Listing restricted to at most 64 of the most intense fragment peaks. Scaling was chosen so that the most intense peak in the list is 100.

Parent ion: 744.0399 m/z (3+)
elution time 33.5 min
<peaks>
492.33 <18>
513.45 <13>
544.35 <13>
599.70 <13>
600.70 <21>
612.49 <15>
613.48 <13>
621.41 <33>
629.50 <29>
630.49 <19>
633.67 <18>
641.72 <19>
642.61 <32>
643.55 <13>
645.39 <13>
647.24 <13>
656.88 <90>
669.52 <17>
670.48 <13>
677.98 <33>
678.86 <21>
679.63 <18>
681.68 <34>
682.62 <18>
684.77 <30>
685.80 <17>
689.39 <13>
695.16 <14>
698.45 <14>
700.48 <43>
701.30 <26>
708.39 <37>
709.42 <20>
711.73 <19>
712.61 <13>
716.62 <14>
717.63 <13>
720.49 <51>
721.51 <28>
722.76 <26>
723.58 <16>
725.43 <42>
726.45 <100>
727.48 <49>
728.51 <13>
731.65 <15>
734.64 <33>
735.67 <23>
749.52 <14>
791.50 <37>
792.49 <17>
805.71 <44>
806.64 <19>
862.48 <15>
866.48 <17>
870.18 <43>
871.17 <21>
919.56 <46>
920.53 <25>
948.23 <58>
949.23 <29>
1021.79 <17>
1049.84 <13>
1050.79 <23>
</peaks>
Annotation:
492.33: y4
621.41: y5
734.64: y6
791.50: y7
862.48: y8
919.56: y9
629.50: y13²⁺
695.16: y14²⁺
684.77: b14²⁺
720.49: b15²⁺
805.71: b17²⁺
870.18: b18²⁺
948.23: b19²⁺
1021.79: b20²⁺
681.68: b20³⁺
700.48: b21³⁺
792.49: y7+i
920.53: y9+i
Best match: SLERMGPAMGPALGAGIERM[Oxidation]GL - high
Modifications: oxidation on M20; Chemical formula: C93H160N28O29S3; Bond coverage: 11 of 21; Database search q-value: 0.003; Source protein: Heterogeneous nuclear ribonucleoprotein M (HNRNPM, P52272); Protein positions: 588-609; Protein's organism: Homo sapiens; Observed mass: 2229.098 Da; Peptide ends: one end was not made by the enzyme; Residues whose order the peaks leave open: S1-A8, G10-L13

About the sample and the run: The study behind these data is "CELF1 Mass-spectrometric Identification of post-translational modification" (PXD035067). Source species: Homo sapiens. Sample conditions: strain: MCF-10A; material: cells, GFP-CELF1 immunoprecipitate gel band; genotype: overexpression of GFP-tagged wild-type CELF1; extract: chymotrypsin digest. For digestion, chymotrypsin was used. Fragmentation: CID; instrument: Orbitrap Fusion Lumos. MS2 resolution: low (0.5 m/z tolerance).